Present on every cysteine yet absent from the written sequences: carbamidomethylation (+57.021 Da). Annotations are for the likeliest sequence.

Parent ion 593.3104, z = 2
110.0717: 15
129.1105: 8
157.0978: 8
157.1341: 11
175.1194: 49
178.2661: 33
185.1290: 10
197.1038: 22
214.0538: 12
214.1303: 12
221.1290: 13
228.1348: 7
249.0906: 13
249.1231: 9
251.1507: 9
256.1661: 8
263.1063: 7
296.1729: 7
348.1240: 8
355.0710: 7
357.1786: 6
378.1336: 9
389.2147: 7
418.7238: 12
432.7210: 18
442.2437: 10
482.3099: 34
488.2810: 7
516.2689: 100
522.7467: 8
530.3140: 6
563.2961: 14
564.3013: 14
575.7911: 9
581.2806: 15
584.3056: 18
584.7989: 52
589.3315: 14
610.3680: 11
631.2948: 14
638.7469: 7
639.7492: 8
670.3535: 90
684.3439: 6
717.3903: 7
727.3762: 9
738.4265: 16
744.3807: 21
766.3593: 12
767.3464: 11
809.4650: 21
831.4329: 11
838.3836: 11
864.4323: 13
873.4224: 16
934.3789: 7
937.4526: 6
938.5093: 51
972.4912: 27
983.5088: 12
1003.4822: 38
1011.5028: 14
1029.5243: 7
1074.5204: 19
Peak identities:
y1 +R: 175.1194
y4 +GHF: 516.2689
y5 +D: 631.2948
y6 +I: 744.3807
y7 +E: 873.4224
y8 +V: 972.4912
b2 +GR: 214.1303
b4 +VE: 442.2437
b6 +ID: 670.3535
b7 +G: 727.3762
b8 +H: 864.4323
b8²⁺: 432.7210
b9 +F: 1011.5028
b2-NH3: 197.1038
b3-NH3: 296.1729
a9: 983.5088
precursor-H2O²⁺: 584.3056
precursor-NH3²⁺: 584.7989
imm(H): 110.0717
Top hit: GRVEIDGHFR, probability 0.99
Formula: C51H80N18O15
Monoisotopic mass: 1184.6051 Da
Share of listed intensity explained: 48%
Bonds covered: 8 of 9
From protein: Dihydrolipoyl dehydrogenase (NXC12_CH04037, A0AAN1BKE9)
Protein positions: 295-304
Species: Rhizobium etli
Neutral mass: 1184.606 Da
Likely co-fragmented peptide: IAGDNQTVVDR, 2+, precursor 594.30. Ions: b2 185.1290, b4 357.1786, y3 389.2147, y4 488.2810, y5 589.3315, y6 717.3903, y7 831.4329, y9 1003.4822, y10 1074.5204

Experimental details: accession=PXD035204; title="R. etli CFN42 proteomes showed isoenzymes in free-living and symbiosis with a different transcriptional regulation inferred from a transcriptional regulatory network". Sample species: Rhizobium etli CFN 42. Enzymatic digestion was performed using trypsin. Fragmentation by HCD; spectra measured on LTQ.